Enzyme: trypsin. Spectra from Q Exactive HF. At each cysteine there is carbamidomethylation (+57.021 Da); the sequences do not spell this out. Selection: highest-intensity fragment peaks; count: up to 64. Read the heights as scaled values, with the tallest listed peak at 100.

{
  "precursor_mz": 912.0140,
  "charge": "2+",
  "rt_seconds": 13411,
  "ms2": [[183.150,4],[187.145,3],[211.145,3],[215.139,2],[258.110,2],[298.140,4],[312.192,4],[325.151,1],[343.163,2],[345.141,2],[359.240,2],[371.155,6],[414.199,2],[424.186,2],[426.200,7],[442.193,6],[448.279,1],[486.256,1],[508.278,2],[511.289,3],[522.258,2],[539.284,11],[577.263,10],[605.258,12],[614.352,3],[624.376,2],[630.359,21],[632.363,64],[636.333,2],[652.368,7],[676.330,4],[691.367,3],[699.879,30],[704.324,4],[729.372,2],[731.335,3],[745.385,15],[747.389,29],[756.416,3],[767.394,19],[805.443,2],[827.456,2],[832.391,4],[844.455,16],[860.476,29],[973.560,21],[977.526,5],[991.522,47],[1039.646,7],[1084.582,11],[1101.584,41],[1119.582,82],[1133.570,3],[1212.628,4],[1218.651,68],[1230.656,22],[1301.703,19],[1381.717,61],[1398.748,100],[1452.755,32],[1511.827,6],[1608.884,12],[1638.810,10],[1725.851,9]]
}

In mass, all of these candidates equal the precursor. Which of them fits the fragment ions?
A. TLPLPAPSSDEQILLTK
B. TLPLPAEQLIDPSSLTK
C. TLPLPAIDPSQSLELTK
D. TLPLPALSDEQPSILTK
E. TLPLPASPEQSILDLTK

B, sequence TLPLPAEQLIDPSSLTK.

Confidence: 99%
Peaks accounted for:
ion	m/z
y4	448.279
y6	632.363
y7	747.389
y8	860.476
y9	973.560
y11	1230.656
y12	1301.703
y13	1398.748
y13^2	699.879
y14	1511.827
y14^2	756.416
y15	1608.884
b2	215.139
b3	312.192
y6-H2O	614.352
y7-H2O	729.372
y10-NH3	1084.582
y13-NH3	1381.717
y13-NH3^2	691.367
a2	187.145
internal LP-CO	183.150
internal LP	211.145
internal EQ	258.110
internal PAE	298.140
internal PAEQ	426.200
internal PSSLT	486.256
internal PLPAE	508.278
internal PAEQL	539.284
internal PLPAEQ	636.333
internal PAEQLI	652.368